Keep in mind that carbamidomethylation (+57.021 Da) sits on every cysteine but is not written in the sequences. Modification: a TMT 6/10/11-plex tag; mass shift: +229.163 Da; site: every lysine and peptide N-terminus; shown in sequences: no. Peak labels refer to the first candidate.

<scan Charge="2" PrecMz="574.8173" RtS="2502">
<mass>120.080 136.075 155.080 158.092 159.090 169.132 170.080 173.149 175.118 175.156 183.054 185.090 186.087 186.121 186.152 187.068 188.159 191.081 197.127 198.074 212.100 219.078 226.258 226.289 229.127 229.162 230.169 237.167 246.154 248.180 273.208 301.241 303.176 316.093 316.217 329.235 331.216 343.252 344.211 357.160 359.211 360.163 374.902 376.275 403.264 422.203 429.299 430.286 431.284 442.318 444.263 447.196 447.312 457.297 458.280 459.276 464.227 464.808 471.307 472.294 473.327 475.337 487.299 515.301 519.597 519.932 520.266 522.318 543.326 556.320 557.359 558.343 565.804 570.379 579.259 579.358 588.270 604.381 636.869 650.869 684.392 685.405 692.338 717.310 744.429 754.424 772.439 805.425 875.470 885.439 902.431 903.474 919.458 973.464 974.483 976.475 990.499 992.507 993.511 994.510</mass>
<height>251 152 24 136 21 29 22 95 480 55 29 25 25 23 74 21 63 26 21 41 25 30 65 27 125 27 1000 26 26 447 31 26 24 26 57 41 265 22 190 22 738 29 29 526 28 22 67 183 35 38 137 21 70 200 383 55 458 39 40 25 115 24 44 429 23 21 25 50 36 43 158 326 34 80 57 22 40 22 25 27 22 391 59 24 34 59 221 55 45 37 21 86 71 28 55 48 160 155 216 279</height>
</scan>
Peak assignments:
230.169  cleaved tag
175.118  y1
464.227  y4
685.405  b4
772.439  b5
457.297  b2
344.211  b1
158.092  y1-NH3
229.127  y2-NH3
903.474  b6
570.379  b3
429.299  a2
754.424  b5-H2O
692.338  y6
316.217  a1
579.259  y5
805.425  y7
246.154  y2
447.196  y4-NH3
Hits:
1) NLLDSMAR	99%
Backbone bonds with an ion: 7 of 7
Taxon: Homo sapiens

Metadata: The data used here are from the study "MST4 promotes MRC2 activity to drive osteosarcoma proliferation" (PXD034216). Species: Homo sapiens. Sample details: strain: SaOS-2; material: osteosarcoma cells; tmt mix: MST4 overexpression and empty vector control, three replicates each. Digestion: trypsin. MS/MS on Orbitrap Fusion, fragmentation by HCD.